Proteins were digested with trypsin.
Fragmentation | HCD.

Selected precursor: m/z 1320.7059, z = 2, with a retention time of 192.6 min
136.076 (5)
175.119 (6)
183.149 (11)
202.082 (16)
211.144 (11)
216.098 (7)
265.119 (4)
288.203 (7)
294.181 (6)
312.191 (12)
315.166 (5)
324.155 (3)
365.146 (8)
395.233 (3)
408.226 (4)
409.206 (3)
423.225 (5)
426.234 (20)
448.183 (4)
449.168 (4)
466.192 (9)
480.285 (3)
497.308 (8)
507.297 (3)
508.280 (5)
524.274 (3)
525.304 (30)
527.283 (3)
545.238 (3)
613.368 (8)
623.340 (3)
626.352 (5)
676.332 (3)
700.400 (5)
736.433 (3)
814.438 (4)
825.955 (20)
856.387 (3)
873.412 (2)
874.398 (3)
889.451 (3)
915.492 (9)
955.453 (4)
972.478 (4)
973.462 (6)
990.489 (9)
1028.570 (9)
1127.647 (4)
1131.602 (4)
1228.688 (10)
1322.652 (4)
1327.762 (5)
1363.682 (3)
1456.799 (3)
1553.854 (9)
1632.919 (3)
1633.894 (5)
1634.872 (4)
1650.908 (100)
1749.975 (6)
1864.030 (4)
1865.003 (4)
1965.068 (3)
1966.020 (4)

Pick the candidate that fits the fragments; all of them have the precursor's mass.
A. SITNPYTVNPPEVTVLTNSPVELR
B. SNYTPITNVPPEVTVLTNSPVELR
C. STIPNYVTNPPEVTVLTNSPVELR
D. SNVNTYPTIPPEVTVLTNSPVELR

Option: B; peptide: SNYTPITNVPPEVTVLTNSPVELR. b and y ions matched: 18 for A, 22 for B, 17 for C and 17 for D.

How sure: 0.99
Peak identities:
y1 175.119
y2 288.203
y5 613.368
y6 700.400
y7 814.438
y8 915.492
y9 1028.570
y10 1127.647
y11 1228.688
y12 1327.762
y13 1456.799
y14 1553.854
y15 1650.908
y15++ 825.955
y16 1749.975
y17 1864.030
y18 1965.068
b2 202.082
b3 365.146
b4 466.192
b6 676.332
b9 990.489
y15-NH3 1633.894
b4-H2O 448.183
b4-NH3 449.168
b5-H2O 545.238
b8-H2O 873.412
b8-NH3 874.398
b9-H2O 972.478
b9-NH3 973.462
int(PI-CO) 183.149
int(PI) 211.144
int(TN) 216.098
int(YT) 265.119
int(VPP) 294.181
int(TPI) 312.191
int(TNV) 315.166
int(PPE) 324.155
int(NVPP) 408.226
int(VPPE) 423.225
int(PITN) 426.234
int(PPEVT) 524.274
int(PITNV) 525.304
int(PPEVTV) 623.340
immonium Y 136.076